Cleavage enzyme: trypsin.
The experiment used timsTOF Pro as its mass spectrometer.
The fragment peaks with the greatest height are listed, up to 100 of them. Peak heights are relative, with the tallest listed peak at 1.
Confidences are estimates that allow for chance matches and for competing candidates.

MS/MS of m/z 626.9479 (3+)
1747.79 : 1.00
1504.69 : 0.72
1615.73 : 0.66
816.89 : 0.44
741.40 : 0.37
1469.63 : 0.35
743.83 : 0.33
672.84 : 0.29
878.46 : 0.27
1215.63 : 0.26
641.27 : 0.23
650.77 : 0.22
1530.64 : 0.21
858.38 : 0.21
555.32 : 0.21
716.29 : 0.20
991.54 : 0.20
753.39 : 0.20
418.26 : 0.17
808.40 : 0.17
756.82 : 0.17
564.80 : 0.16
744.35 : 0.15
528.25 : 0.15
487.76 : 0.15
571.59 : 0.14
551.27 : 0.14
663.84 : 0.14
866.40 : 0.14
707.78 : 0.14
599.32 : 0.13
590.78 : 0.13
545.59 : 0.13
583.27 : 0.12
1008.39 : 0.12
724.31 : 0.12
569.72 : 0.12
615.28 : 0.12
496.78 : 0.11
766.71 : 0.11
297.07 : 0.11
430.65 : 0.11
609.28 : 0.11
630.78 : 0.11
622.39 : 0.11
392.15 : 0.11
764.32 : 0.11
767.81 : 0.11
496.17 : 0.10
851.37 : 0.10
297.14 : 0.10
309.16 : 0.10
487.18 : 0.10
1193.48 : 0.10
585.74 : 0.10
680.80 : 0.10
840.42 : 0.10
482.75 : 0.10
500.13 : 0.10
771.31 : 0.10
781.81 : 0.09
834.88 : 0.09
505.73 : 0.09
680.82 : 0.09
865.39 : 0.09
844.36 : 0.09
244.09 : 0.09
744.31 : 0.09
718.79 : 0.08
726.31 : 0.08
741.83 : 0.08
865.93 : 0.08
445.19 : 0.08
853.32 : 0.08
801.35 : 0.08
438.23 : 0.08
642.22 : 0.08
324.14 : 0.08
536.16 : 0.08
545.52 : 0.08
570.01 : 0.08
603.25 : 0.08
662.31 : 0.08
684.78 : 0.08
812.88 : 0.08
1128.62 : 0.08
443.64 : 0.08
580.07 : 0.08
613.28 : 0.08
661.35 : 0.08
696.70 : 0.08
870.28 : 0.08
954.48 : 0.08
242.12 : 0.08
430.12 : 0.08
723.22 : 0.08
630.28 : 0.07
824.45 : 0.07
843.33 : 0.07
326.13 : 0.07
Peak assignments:
y4: 418.26
y5 +H: 555.32
y6 +W: 741.40
y7 +H: 878.46
y8 +L: 991.54
y9 +H: 1128.62
y9++: 564.80
y10 +S: 1215.63
y11++ +E: 672.84
y12 +C[Carbamidomethyl]: 1504.69
y13++ +Q: 816.89
y14 +D: 1747.79
y14+++: 583.27
b9++: 569.72
b12++ +WHT: 781.81
y8-NH3++: 487.76
y10-H2O++: 599.32
y11-H2O++: 663.84
y12-NH3++: 744.35
y13-NH3: 1615.73
y14-H2O++: 865.39
b7-H2O: 870.28
Peptide call: MDQC[Carbamidomethyl]ESHLHWHTVAK
Estimated probability: 99%
Not ruled out: nothing close
Molecular formula: C80H119N25O24S2; Error: -4.4 ppm; Cleavages seen: 12 of 14; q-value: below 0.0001; Precursor neutral mass: 1877.822 Da; Order taken from the database: V13-K15